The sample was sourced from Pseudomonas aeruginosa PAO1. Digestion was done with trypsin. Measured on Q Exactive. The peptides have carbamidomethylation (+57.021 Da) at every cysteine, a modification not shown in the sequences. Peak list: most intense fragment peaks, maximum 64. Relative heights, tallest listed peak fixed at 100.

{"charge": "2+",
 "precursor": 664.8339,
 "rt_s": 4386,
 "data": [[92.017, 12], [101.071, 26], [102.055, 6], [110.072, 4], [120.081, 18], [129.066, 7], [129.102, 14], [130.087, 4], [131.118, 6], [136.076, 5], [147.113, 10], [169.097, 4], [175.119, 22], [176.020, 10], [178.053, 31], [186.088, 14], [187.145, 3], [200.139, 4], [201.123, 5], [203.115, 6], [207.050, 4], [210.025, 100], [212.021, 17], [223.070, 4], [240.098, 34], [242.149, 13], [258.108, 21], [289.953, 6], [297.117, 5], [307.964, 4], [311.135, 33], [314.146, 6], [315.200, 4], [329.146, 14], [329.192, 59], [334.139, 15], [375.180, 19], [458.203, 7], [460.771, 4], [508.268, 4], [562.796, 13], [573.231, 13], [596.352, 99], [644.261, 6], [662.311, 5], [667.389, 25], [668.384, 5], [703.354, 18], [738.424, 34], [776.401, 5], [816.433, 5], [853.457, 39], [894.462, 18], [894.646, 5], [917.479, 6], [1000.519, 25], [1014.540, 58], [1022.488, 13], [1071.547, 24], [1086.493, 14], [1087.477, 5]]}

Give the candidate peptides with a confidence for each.
EQAFDAAPAVPGR, 99%

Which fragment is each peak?
m/z 101.071: imm Q
m/z 102.055: a1
m/z 120.081: imm F
m/z 169.097: int AP
m/z 175.119: y1
m/z 240.098: b2-H2O
m/z 258.108: b2
m/z 311.135: b3-H2O
m/z 329.146: b3
m/z 329.192: y3
m/z 334.139: int AFD
m/z 458.203: b4-H2O
m/z 573.231: b5-H2O
m/z 596.352: y6
m/z 644.261: b6-H2O
m/z 667.389: y7
m/z 738.424: y8
m/z 853.457: y9
m/z 1000.519: y10
m/z 1071.547: y11

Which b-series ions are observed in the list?
b2 and b3.

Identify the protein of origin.
Type VI secretion system accessory component TagJ (tagJ, Q9I746), residues 143 to 155.

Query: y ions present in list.
y1, y3, y6, y7, y8, y9, y10 and y11.

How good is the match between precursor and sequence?
A theoretical m/z of 664.8333 puts the error at +0.9 ppm.